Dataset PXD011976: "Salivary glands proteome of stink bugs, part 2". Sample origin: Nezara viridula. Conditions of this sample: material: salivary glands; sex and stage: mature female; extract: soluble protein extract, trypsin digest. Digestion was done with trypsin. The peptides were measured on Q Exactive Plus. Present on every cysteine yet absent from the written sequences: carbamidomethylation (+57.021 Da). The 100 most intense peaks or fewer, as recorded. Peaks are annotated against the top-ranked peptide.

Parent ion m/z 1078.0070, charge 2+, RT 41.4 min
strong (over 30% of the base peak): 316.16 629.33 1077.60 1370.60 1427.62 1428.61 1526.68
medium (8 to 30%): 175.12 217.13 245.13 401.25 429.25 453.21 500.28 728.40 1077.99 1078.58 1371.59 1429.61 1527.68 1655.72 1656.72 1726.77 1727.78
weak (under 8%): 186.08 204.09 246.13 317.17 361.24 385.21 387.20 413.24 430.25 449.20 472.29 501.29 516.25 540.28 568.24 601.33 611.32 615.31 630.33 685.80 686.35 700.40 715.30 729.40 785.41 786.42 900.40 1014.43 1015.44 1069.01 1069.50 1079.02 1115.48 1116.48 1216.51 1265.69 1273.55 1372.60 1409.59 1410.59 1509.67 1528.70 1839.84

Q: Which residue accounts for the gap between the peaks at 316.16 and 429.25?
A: For a gap of 113.09, the match is leucine or isoleucine (L/I), with residue mass 113.08.

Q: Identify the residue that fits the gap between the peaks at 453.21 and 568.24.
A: For a gap of 115.03, the match is aspartate (D), with residue mass 115.03.

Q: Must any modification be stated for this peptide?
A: No.

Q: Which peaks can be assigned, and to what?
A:
175.12: y1
453.21: y3
568.24: y4
715.30: y5
900.40: y7
1014.43: y8
1115.48: y9
1216.51: y10
1273.55: y11
1370.60: y12
685.80: y12++
1427.62: y13
1526.68: y14
1655.72: y15
1726.77: y16
1839.84: y17
245.13: b2
316.16: b3
429.25: b4
500.28: b5
629.33: b6
728.40: b7
785.41: b8
1409.59: y13-H2O
1410.59: y13-NH3
1509.67: y14-NH3
611.32: b6-H2O
217.13: a2
401.25: a4
472.29: a5
601.33: a6
700.40: a7
1069.01: prec-H2O++
1069.50: prec-NH3++
385.21: internal-ALAE
413.24: internal-LAEV
246.13: b2 isotope
317.17: b3 isotope
430.25: b4 isotope
501.29: b5 isotope
630.33: b6 isotope
786.42: b8 isotope
1015.44: y8 isotope
1116.48: y9 isotope
1371.59: y12 isotope
1372.60: y12 2nd isotope
1428.61: y13 isotope
1429.61: y13 2nd isotope
1527.68: y14 isotope
1656.72: y15 isotope
1727.78: y16 isotope

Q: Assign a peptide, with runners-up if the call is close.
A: PFALAEVGPGTTNGQFDYDR
Estimated probability: 99%
Other possibilities: none in contention

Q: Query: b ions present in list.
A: b2, b3, b4, b5, b6, b7 and b8.